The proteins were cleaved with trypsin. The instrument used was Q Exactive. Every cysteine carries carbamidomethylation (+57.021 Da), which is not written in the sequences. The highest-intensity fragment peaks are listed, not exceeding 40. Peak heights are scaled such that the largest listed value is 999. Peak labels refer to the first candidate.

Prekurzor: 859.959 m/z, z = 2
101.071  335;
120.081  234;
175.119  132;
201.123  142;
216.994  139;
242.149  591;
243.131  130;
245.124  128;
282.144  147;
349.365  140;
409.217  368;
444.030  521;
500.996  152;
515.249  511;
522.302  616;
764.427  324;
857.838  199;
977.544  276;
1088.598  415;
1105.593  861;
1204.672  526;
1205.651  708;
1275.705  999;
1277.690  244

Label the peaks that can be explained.
1275.705: y11, 1105.593: y9, 522.302: y4, 242.149: int(IQ), 1204.672: y10, 515.249: b5, 409.217: y3, 101.071: imm(Q), 764.427: y6, 977.544: y8, 120.081: imm(F), 175.119: y1, 245.124: y2-NH3

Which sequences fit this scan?
SDIQAVQNVLEIFSR [confident]